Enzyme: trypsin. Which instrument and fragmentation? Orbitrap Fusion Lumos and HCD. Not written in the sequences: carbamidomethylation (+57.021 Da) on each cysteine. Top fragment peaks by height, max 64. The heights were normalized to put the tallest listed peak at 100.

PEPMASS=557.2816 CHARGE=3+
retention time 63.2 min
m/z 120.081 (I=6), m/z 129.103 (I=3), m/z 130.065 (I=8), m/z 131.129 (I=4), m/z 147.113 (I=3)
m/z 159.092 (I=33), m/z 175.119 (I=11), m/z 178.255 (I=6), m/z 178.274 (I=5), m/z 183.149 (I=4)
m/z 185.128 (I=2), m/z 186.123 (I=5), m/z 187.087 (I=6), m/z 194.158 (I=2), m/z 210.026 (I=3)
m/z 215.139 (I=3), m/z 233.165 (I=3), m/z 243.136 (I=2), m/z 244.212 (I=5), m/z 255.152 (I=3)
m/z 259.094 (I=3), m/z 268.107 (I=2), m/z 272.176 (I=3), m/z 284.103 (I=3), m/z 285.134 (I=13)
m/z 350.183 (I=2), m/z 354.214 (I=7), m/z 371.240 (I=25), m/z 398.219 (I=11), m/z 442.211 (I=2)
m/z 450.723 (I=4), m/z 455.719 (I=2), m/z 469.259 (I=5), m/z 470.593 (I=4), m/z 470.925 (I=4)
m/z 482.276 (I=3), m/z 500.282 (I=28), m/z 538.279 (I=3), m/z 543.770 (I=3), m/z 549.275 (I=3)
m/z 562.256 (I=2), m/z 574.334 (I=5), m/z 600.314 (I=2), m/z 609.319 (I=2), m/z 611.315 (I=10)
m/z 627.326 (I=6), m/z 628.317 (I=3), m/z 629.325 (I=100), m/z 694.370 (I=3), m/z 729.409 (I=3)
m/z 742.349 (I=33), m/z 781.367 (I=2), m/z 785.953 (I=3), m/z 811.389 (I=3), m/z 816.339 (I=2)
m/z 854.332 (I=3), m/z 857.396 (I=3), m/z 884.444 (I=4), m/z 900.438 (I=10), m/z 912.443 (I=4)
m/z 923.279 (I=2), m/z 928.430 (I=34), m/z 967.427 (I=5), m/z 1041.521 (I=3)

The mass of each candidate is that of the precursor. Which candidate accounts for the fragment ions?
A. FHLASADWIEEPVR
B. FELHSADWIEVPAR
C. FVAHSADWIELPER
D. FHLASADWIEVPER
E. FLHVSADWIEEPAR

The peptide is FHLASADWIEEPVR (A). Tally of matched b and y ions: 12 for A, 1 for B, 1 for C, 10 for D and 3 for E.

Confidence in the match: 99%
Ion assignments:
* 629.325 = y5+
* 928.430 = b8+
* 159.092 = Imm-W
* 742.349 = b7+
* 500.282 = y4+
* 371.240 = y3+
* 285.134 = b2+
* 398.219 = b3+
* 175.119 = y1+
* 900.438 = a8+
* 611.315 = y5-H2O+
* 354.214 = y3-NH3+
* 120.081 = Imm-F
* 627.326 = b6+
* 469.259 = b4+
* 186.123 = y3++
* 482.276 = y4-H2O+
* 1041.521 = b9+
* 215.139 = internal IE-CO
* 259.094 = internal EE
* 538.279 = b5-H2O+
* 243.136 = internal IE
* 455.719 = b8-H2O++
* 609.319 = b6-H2O+
* 185.128 = internal LA